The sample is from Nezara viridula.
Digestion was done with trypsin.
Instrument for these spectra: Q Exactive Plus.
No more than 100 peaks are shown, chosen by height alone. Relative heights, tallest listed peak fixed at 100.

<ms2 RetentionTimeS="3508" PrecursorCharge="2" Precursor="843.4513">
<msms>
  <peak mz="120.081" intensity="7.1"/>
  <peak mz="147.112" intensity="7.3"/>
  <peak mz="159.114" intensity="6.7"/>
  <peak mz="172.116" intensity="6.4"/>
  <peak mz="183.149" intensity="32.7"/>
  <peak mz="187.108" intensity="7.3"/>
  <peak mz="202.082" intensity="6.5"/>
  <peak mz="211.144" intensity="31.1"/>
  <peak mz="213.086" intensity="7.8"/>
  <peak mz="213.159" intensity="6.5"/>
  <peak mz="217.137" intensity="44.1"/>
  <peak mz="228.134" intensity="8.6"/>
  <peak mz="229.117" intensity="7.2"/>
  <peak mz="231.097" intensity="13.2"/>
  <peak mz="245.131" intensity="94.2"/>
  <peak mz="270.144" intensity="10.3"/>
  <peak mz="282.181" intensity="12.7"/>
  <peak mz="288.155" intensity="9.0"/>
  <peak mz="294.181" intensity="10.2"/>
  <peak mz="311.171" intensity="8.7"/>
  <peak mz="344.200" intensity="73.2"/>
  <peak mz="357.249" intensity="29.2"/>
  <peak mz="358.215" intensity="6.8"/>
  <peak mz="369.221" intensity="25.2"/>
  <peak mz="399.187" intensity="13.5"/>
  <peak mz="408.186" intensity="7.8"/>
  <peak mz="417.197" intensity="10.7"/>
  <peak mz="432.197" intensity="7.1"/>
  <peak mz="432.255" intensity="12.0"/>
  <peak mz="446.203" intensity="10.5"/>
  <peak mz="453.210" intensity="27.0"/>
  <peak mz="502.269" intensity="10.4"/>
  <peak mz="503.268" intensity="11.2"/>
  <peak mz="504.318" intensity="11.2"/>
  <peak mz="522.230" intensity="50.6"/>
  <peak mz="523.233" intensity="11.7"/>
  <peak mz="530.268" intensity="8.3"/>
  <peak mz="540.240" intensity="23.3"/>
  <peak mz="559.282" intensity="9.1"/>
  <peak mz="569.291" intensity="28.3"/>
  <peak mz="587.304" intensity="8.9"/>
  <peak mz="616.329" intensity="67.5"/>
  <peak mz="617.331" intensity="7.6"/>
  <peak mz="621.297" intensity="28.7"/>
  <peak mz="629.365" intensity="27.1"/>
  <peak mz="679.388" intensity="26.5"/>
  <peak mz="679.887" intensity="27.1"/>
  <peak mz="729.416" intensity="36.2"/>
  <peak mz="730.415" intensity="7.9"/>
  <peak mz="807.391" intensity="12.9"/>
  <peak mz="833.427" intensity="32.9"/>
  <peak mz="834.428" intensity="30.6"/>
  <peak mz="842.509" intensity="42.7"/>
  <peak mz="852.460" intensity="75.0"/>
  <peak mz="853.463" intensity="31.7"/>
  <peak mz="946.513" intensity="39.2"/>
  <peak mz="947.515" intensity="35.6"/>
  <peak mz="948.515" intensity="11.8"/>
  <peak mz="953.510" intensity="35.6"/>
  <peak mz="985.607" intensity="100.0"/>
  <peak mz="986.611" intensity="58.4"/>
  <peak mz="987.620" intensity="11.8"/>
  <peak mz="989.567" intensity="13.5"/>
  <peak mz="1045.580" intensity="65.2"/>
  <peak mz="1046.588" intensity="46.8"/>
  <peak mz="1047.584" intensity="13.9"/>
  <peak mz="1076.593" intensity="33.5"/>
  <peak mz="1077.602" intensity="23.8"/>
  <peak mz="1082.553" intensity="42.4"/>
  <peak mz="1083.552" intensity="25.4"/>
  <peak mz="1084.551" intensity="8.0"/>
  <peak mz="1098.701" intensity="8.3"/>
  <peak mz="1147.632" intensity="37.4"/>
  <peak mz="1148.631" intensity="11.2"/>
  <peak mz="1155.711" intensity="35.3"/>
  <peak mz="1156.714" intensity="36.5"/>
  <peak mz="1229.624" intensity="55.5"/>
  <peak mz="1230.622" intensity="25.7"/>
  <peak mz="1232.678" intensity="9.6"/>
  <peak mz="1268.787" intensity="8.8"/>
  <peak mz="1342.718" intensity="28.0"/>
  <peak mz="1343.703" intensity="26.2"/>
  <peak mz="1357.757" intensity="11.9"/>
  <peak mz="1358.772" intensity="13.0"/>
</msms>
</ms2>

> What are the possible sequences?
MLVLFETPGGYAIFK 0.99

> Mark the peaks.
120.081 → imm. F
147.112 → y1
217.137 → a2
245.131 → b2
294.181 → y2
344.200 → b3
446.203 → internal PGGYA
852.460 → y8
853.463 → y8 13C
953.510 → y9
1082.553 → y10
1083.552 → y10 13C
1084.551 → y10 13C2
1229.624 → y11
1230.622 → y11 13C
1342.718 → y12
Probable co-eluting peptide: LDVPLASFIIPVEGSK (2+, m/z 842.98): b2 229.117, y6 616.329, y7 729.416, y9 989.567, y10 1076.593, y11 1147.632